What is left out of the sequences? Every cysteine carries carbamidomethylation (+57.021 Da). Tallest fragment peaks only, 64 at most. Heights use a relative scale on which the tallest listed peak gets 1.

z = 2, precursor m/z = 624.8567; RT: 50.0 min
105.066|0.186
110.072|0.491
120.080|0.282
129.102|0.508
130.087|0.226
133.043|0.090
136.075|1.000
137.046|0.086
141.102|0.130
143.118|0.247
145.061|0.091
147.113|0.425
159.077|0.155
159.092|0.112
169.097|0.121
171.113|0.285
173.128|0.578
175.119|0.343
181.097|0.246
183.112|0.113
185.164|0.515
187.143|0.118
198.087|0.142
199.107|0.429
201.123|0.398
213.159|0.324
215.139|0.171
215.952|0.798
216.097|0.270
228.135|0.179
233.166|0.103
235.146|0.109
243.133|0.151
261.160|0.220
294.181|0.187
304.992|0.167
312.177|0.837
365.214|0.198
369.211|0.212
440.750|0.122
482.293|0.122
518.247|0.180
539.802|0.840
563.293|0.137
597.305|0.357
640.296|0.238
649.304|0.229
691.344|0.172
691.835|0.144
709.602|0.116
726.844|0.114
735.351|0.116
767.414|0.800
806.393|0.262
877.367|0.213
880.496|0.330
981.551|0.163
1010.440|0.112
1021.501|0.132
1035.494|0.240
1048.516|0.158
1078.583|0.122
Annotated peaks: 110.072: immonium H | 143.118: a2 | 171.113: b2 | 175.119: y1 | 312.177: y2 | 369.211: b4 | 440.750: y8++ | 482.293: b5 | 539.802: y10++ | 597.305: y5 | 767.414: y7 | 880.496: y8 | 981.551: y9 | 1078.583: y10
Proposed sequence: VAPTIGIAVDHR
How sure: very strong
Mass error: +0.2 ppm
Matched intensity: 32%
Order not fixed by the main ion series: V1-A2, G6-I7, A8-D10

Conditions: The protease here was trypsin. Note that the data were acquired on Q Exactive HF-X with HCD fragmentation.